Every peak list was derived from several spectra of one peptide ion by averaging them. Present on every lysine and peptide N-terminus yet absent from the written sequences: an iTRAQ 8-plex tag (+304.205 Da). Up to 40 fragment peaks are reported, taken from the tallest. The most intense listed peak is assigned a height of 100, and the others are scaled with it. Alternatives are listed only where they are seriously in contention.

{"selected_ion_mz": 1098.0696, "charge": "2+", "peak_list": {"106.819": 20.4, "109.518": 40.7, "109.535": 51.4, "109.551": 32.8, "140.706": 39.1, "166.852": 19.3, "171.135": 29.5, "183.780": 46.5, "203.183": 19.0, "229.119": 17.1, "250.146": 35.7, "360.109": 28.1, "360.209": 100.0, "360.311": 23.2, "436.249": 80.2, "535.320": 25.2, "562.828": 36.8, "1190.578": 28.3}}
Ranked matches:
1. MVEVEIPQSLFEEQGR (prob. 90%)
Modified residues: only the fixed ones | Theoretical neutral mass: 2194.1247 Da | Intensity explained: 35% | Bond coverage: 4 of 15 | Organism: Arabidopsis thaliana | Residues the ladder does not order: E3-I6, P7-E13, Q14-R16
Assignments:
360.209	y3
436.249	b1
535.320	b2
1190.578	y10

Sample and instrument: Organism: Arabidopsis thaliana. Note that fragmentation was by HCD.